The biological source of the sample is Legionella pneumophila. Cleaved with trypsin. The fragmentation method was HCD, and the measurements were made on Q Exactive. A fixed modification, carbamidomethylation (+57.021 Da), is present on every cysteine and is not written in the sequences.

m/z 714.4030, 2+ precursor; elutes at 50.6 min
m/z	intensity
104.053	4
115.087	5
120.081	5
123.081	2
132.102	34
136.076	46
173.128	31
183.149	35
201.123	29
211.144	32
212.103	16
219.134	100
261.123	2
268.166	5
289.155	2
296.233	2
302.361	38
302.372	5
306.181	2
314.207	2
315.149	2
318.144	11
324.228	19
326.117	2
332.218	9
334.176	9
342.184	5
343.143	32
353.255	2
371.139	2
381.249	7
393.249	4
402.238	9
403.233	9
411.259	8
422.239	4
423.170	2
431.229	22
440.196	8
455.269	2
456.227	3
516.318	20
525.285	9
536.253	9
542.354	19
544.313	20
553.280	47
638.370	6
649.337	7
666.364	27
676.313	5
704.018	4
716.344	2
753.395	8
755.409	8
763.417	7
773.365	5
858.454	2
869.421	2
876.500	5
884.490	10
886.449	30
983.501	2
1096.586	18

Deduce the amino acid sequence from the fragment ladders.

The neutral mass of the precursor (m/z 714.4030, 2+) is 1426.791 Da.

y ions: C-terminus first, starting mass water plus a proton (19.018):
y1 132.102: +113.084 = L/I
y2 219.134: +87.032 = S
y3 332.218: +113.084 = L/I
y5 542.354: +210.136 = a gap consistent with L/I + P
y ion 884.490: +342.136 = a gap, not read here
Remaining mass between the last y ion and MH+: 543.31 = a gap, not read here

b ladder, read from the N-terminal end, beginning with a proton (1.007):
b ion 334.176: +333.169 = a gap, not read here
b ion 431.229: +97.053 = P
b ion 544.313: +113.084 = L/I
b ion 755.409: +211.096 = a gap consistent with N + P
b ion 886.449: +131.040 = M
b ion 983.501: +97.052 = P
b ion 1096.586: +113.085 = L/I
Taking water and the last b ion from MH+ leaves 313.20 = a gap, not read here

The steps fix [333.169]PL[211.096]MPLLSL, where a mass stands for residues that they leave open. I and L are not distinguished.

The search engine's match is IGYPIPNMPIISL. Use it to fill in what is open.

333.169 Da is IGY, whose residues add up to 333.169.
211.096 Da is PN, whose residues add up to 211.096.
Calculated mass 1426.789 Da; observed 1426.791 Da.

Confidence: 99%
Assignments:
| m/z | ion |
|---|---|
| 219.134 | y2 |
| 553.280 | internal-PIPNM |
| 136.076 | imm. Y |
| 183.149 | internal-PI-CO |
| 132.102 | y1 |
| 343.143 | internal-PNM |
| 211.144 | internal-PI |
| 886.449 | b8 |
| 201.123 | y2-H2O |
| 666.364 | internal-PNMPII |
| 431.229 | b4 |
| 516.318 | a5 |
| 544.313 | b5 |
| 542.354 | y5 |
| 324.228 | internal-PII |
| 1096.586 | b10 |
| 212.103 | internal-PN |
| 318.144 | internal-GYP |
| 884.490 | y8 |
| 403.233 | a4 |
| 332.218 | y3 |
| 334.176 | b3 |
| 755.409 | b7 |
| 440.196 | internal-PNMP |
| 411.259 | internal-PIIS |
| 342.184 | internal-MPI |
| 422.239 | internal-PIPN |
| 104.053 | imm. M |
| 456.227 | internal-IPNM |
| 869.421 | b8-NH3 |
| 983.501 | b9 |
| 858.454 | a8 |
| 261.123 | internal-YP |
| 455.269 | internal-MPII |
| 306.181 | a3 |
| 314.207 | y3-H2O |